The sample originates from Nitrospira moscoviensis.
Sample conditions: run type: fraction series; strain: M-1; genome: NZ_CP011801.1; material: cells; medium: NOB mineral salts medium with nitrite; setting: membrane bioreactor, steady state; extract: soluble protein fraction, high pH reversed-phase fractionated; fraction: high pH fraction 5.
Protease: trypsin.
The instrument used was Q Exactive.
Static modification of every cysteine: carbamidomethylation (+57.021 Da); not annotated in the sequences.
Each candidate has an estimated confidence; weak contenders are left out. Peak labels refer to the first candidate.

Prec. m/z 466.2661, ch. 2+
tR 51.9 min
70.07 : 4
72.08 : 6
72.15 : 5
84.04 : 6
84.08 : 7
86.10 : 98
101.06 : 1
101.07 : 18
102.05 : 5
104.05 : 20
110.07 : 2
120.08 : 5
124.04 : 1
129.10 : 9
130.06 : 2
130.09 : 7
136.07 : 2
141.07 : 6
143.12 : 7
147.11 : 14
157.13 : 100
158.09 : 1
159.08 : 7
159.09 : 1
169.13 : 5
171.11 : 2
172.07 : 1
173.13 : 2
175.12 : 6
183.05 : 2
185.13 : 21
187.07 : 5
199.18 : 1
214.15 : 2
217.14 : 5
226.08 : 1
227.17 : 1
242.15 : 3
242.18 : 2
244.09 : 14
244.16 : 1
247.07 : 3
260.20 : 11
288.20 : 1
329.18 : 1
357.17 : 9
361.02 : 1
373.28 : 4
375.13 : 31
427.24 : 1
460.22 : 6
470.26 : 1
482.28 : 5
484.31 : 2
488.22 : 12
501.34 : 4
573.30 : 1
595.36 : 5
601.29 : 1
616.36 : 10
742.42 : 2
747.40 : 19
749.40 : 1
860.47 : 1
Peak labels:
y1 147.11
y2 260.20
y3 373.28
y4 501.34
y5 616.36
y6 747.40
b2 185.13
y1-H2O 129.10
y1-NH3 130.09
y2-H2O 242.18
y4-NH3 484.31
a2 157.13
internal II-CO 199.18
internal QI-CO 214.15
internal II 227.17
internal QI 242.15
internal DQ 244.09
internal MD 247.07
internal DQI 357.17
internal MDQ 375.13
internal DQII 470.26
internal LMDQ 488.22
imm(Q-NH3) 84.04
imm(K-NH3) 84.08
imm(L/I) 86.10
imm(Q) 101.07
imm(M) 104.05
First choice: ALMDQIIK (99%)
Modified residues: none | Elemental formula: C41H74N10O12S | Precursor mass error: -3.4 ppm | Bond coverage: 6 of 7 | Taxon: Nitrospira moscoviensis | Order not shown by the fragments: A1-L2